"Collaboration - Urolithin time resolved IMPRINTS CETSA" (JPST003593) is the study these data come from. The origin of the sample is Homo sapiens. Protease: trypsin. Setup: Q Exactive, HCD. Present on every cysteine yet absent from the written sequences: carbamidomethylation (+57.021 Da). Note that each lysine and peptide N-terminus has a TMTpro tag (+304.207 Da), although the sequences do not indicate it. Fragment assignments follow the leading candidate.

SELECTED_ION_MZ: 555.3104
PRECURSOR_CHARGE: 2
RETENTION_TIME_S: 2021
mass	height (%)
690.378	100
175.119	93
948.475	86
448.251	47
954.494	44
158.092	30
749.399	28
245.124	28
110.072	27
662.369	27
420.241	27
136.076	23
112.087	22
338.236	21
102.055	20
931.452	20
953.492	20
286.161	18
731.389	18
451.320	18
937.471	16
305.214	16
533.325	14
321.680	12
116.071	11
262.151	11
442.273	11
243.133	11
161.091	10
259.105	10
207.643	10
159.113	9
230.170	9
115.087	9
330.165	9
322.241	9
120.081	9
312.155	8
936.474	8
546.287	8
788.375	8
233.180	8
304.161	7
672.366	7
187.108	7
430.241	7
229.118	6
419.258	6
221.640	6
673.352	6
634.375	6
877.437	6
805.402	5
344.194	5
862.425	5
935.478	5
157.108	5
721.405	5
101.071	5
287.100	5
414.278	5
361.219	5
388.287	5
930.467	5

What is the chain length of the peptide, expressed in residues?
Residue count: 7.

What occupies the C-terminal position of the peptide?
Arginine, i.e. R.

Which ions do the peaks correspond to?
y1 +R: 175.119
y2 +S: 262.151
y3 +V: 361.219
y4 +S: 448.251
y6 +LE: 690.378
b1 +D: 420.241
b2 +L: 533.325
b3 +E: 662.369
b4 +S: 749.399
y1-H2O: 157.108
y1-NH3: 158.092
y2-NH3: 245.124
y3-NH3: 344.194
y4-H2O: 430.241
y6-H2O: 672.366
y6-NH3: 673.352
b4-H2O: 731.389
a3: 634.375
a4: 721.405
internal SV-CO: 159.113
internal SV: 187.108
internal LE: 243.133
internal LES-H2O: 312.155
internal LES: 330.165
immonium E: 102.055
immonium R-NH3: 112.087
whole tag: 305.214

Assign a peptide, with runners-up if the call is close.
  DLESVSR [99%]